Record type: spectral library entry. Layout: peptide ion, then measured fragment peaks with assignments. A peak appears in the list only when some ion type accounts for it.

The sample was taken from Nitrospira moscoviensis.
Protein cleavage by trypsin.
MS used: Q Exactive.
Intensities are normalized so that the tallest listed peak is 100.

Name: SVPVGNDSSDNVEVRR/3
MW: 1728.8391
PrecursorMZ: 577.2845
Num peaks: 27
159.112 67 a2
169.133 80 int. VP-CO
175.118 23 y1
187.107 10 b2
197.127 18 int. VP
201.122 15 int. VE-CO
215.646 4 y3++
229.117 20 int. VE
254.150 4 int. PVG
386.722 34 y6++
413.262 4 y3-NH3
430.286 6 y3
515.252 13 y14+++
531.268 43 y9++
542.301 8 y4-NH3
588.780 5 y10++
589.284 6 y10++ 13C
645.803 9 y11++
665.312 4 y12-H2O++
665.804 9 y12-NH3++
674.313 100 y12++
714.840 5 y13-H2O++
715.335 5 y13-NH3++
723.846 45 y13++
763.863 6 y14-NH3++
764.367 9 y14-NH3++ 13C
772.369 32 y14++
Conf.: firm

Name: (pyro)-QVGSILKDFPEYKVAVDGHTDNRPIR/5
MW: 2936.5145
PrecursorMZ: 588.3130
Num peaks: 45
211.108 14 b2
227.103 25 int. PE
240.135 10 a3
242.187 8 int. LK
292.166 17 int. YK
319.691 6 y5-NH3++
327.167 7 a4
328.204 100 y5++
336.851 6 y8+++
337.151 22 b4-H2O
355.162 22 b4
355.857 13 y9+++
357.214 7 int. LKD
385.257 15 y3
390.166 9 int. PEY
411.163 7 int. DGHT
436.242 25 y7++
440.252 8 a5
450.236 21 b5-H2O
468.246 17 b5
504.772 7 y8++
518.262 7 int. PEYK
524.774 6 y9-NH3++
526.624 8 y14+++
533.282 62 y9++
581.327 11 b6
590.304 5 b11-H2O++
590.797 29 y10++
640.331 18 y11++
655.402 15 y5
667.340 8 y12-NH3++
675.849 57 y12++
705.367 5 y18+++
716.378 5 y13-H2O++
716.877 7 y13-NH3++
725.383 46 y13++
786.412 6 y20+++
789.432 11 y14++
806.441 6 b8-H2O
824.453 42 b8
870.965 10 y15++
871.464 11 y15++ 13C
935.483 5 y16++
971.523 16 b9
984.009 7 y17++
Conf.: firm

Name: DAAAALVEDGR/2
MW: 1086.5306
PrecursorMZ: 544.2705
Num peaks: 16
86.097 57 imm(L/I)
115.086 9 int. AA-CO
143.081 13 int. AA
159.075 43 a2
175.118 32 y1
187.071 100 b2
214.117 15 int. AAA
232.139 71 y2
258.106 68 b3
329.143 26 b4
476.208 15 y4
575.279 43 y5
688.364 36 y6
759.391 40 y7
830.421 31 y8
901.467 12 y9
Conf.: firm

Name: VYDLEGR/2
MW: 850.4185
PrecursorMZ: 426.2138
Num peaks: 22
72.081 100 imm(V)
84.045 6 imm(E-H2O)
86.097 24 imm(L/I)
88.039 7 imm(D)
102.055 5 imm(E)
112.087 4 imm(R-NH3)
136.075 67 imm(Y)
158.092 7 y1-NH3
175.118 16 y1
201.123 6 int. DL-CO
215.115 2 y2-NH3
229.117 5 int. DL
232.139 12 y2
235.143 29 a2
263.137 3 b2
279.096 4 int. YD
344.154 2 y3-NH3
361.180 6 y3
378.163 2 b3
474.265 18 y4
589.292 32 y5
752.349 9 y6
Conf.: firm